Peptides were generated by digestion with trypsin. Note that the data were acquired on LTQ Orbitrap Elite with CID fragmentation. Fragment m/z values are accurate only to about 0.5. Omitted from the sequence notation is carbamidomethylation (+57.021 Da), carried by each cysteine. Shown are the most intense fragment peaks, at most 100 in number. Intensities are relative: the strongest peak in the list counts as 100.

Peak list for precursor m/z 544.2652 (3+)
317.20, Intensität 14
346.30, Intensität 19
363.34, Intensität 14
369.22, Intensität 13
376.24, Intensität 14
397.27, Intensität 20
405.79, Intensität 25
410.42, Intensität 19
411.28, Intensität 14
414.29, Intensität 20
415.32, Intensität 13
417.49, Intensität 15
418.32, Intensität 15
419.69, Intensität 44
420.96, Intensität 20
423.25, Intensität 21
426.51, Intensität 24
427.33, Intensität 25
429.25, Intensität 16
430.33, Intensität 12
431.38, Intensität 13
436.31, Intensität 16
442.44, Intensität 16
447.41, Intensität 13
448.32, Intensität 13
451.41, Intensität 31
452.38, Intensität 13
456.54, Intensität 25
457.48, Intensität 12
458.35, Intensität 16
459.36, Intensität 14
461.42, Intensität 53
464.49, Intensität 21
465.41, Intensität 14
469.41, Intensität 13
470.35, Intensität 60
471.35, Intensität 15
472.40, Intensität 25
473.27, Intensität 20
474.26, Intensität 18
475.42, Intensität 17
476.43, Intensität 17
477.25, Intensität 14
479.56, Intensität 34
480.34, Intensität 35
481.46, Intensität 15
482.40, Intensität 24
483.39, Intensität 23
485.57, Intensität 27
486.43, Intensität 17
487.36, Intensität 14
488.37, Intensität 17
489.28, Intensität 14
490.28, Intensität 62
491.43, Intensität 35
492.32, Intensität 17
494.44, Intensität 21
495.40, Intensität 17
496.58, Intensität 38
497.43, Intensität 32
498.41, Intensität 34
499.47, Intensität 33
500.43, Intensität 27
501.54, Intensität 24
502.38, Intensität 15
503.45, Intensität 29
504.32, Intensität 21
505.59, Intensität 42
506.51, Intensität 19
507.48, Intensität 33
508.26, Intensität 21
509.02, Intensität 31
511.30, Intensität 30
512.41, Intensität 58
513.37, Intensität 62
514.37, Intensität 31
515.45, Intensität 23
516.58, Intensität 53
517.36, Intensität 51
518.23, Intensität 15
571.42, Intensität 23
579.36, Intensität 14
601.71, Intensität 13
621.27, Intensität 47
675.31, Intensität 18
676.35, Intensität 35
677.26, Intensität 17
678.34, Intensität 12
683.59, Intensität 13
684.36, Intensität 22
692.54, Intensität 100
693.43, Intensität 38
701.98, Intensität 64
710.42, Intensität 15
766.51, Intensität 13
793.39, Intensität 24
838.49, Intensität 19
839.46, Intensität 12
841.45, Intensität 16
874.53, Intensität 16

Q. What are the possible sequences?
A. M[+15.9949]VVQHNLTAMNSNR
Estimated confidence: secure, 99%
Lower-ranked matches: none in contention

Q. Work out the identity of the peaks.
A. b3 (346.30); y3 (376.24); y7++ (397.27); b7++ (419.69); b8++ (470.35); y4 (490.28); b10++ (571.42); y10++ (579.36); y5 (621.27); y6 (692.54); y6 isotope (693.43); y7 (793.39); b7 (838.49); b7 isotope (839.46)